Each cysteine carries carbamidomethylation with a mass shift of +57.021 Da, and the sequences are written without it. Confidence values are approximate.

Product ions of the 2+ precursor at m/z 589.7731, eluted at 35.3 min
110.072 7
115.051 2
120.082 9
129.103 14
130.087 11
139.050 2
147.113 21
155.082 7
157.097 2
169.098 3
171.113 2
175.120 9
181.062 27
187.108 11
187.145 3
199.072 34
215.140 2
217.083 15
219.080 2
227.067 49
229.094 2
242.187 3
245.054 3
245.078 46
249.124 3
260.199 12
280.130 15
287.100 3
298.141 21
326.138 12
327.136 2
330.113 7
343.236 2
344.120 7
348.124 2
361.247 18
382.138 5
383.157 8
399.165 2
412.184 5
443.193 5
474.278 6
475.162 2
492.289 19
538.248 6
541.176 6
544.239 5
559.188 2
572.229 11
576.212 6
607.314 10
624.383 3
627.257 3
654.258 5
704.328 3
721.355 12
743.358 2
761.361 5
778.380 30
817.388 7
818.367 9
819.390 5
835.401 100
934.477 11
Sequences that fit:
#1 EDVGGNDMTLK: 99%
Modifications: none | Formula: C47H79N13O20S | Theoretical neutral mass: 1177.5285 Da | Precursor error: +2.7 ppm | Bonds covered: 9 of 10 | Protein's organism: Homo sapiens | Order not shown by the fragments: E1-D2
Peak labels:
GG internal: 115.051
y1-H2O: 129.103
y1-NH3: 130.087
y1: 147.113
VG internal: 157.097
TL-CO internal: 187.145
TL internal: 215.140
a2: 217.083
b2-H2O: 227.067
GGN internal: 229.094
y2-H2O: 242.187
b2: 245.078
y2: 260.199
GND internal: 287.100
b3-H2O: 326.138
DMT-H2O internal: 330.113
y3-H2O: 343.236
GGND internal: 344.120
DMT internal: 348.124
y3: 361.247
b4-H2O: 383.157
y4-H2O: 474.278
y4: 492.289
a6: 544.239
b6: 572.229
y5: 607.314
y6-NH3: 704.328
y6: 721.355
y7: 778.380
y8-H2O: 817.388
y8-NH3: 818.367
y8: 835.401
y9: 934.477

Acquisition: Sample organism: Homo sapiens. Dissociation method: HCD.